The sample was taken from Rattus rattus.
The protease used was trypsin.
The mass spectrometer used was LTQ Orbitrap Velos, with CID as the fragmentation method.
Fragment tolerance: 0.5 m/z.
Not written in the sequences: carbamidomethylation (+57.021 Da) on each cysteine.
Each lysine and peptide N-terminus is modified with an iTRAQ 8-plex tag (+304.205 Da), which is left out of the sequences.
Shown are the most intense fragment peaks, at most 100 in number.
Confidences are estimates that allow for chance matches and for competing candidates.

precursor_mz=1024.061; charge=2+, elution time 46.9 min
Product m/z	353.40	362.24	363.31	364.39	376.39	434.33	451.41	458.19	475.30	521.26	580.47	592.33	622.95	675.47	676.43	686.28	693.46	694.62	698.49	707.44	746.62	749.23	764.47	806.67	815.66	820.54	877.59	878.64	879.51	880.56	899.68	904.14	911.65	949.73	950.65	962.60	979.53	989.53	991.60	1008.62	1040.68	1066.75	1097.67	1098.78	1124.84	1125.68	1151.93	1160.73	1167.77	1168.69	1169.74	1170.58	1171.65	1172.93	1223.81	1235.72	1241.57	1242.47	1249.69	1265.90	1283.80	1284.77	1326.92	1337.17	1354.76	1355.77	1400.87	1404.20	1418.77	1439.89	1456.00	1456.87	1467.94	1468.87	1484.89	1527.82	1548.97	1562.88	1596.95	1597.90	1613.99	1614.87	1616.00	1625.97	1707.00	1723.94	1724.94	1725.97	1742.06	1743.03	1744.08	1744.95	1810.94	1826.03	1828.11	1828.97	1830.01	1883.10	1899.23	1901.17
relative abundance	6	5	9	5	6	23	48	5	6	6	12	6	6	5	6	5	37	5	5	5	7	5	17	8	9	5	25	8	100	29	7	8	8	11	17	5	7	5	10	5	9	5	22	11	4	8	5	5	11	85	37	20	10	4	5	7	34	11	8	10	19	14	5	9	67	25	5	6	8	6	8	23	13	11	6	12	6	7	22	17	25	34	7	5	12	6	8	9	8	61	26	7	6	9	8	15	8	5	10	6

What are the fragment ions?
451.41,y1 +K
580.47,y2 +E
806.67,y4 +IL
877.59,y5 +A
1040.68,y6 +Y
1097.67,y7 +G
1168.69,y8 +A
1283.80,y9 +D
1456.00,y11 +TA
1613.99,y13 +SA
434.33,b1 +E
521.26,b2 +S
592.33,b3 +A
764.47,b5 +TA
879.51,b6 +D
950.65,b7 +A
1241.57,b10 +GYA
1467.94,b12 +IL
989.53,b8-H2O
979.53,a8
1439.89,a12
693.46,y3 or b4
1354.76,y10 or b11
1596.95,b13 or y13-NH3
878.64,y5 M+1
880.56,b6 M+1
1098.78,y7 M+1
1169.74,y8 M+1
1242.47,b10 M+1
1284.77,y9 M+1
1468.87,b12 M+1

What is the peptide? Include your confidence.
ESATADAGYAILEK
Match confidence: 99%